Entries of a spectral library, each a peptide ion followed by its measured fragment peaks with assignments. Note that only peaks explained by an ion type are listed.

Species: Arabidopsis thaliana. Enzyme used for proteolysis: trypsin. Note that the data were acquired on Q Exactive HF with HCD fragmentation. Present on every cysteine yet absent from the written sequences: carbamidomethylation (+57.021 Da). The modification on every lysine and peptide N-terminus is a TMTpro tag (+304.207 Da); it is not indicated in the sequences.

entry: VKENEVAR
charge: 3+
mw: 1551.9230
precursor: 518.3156
mass: [102.0555,112.0873,158.0925,175.1191,229.1297,246.1565,305.2142,345.2249,376.2884,404.2826,418.7952,483.3182,540.3390,571.2830,588.3107,604.8604]
RelativeIntensity: [9,14,23,100,13,11,30,29,9,17,7,7,12,6,22,20]
assignment: ["E immonium","R-NH3 immonium","y1-NH3","y1","y2-NH3","y2","whole tag","y3","a1","b1","b2 2+","b3 2+","b4 2+","y5-NH3","y5","b5 2+"]
P(correct): 99%

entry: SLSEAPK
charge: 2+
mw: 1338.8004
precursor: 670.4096
mass: [305.2145,364.2521,392.2470,451.3202,477.3357,505.3317,548.3737,592.3638,619.4140,661.4049,693.4105,703.3931,721.4013,748.4531,764.4480,792.4426,835.4794,948.5709]
RelativeIntensity: [46,5,35,53,6,12,100,14,21,6,10,6,39,6,10,42,8,4]
assignment: ["whole tag","a1","b1","y1","a2","b2","y2","b3","y3","p-H2O 2+","a4","b4-H2O","b4","y4","a5","b5","y5","y6"]
P(correct): 99%